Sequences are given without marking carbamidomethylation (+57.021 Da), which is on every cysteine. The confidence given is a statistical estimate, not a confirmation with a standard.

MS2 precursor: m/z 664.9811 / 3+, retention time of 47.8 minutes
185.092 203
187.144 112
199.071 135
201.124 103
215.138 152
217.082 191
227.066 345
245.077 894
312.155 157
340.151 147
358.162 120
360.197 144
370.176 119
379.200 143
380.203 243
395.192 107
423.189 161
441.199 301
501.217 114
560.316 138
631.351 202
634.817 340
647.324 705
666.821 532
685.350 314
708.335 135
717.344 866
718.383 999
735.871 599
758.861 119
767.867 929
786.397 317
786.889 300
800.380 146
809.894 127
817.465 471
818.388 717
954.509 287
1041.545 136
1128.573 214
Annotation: 360.197 is y3 +GQR | 560.316 is y5 +SL | 631.351 is y6 +A | 718.383 is y7 +S | 954.509 is y9 +HV | 1041.545 is y10 +S | 1128.573 is y11 +S | 666.821 is y13²⁺ +GM(ox) | 717.344 is y14²⁺ +T | 767.867 is y15²⁺ +T | 818.388 is y16²⁺ +T | 245.077 is b2 +ED | 358.162 is b3 +L | 634.817 is y13-CH4SO²⁺ | 708.335 is y14-H2O²⁺ | 735.871 is y15-CH4SO²⁺ | 758.861 is y15-H2O²⁺ | 786.397 is y16-CH4SO²⁺ | 227.066 is b2-H2O | 340.151 is b3-H2O | 441.199 is b4-H2O | 217.082 is a2 | 187.144 is internal LT-CO | 201.124 is internal SL | 215.138 is internal LT
Proposed peptides:
1. EDLTTTGM(ox)SSHVSASLGQR (confidence 0.99)
Modified residues: oxidation on M8
Molecular formula: C79H133N25O33S
Precursor error: -0.2 ppm
Protein: CAHS15 (RvY_16825-1, A0A1D1W0X5)
Protein positions: 187-205
Protein's organism: Ramazzottius varieornatus

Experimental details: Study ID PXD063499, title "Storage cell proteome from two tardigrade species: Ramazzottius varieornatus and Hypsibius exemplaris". Species in the dataset: Ramazzottius varieornatus and Hypsibius exemplaris. The sample: material: storage cells; treatment: starved 48 h. The digesting enzyme was trypsin. The spectra come from Orbitrap Exploris 480, and fragmentation was by HCD.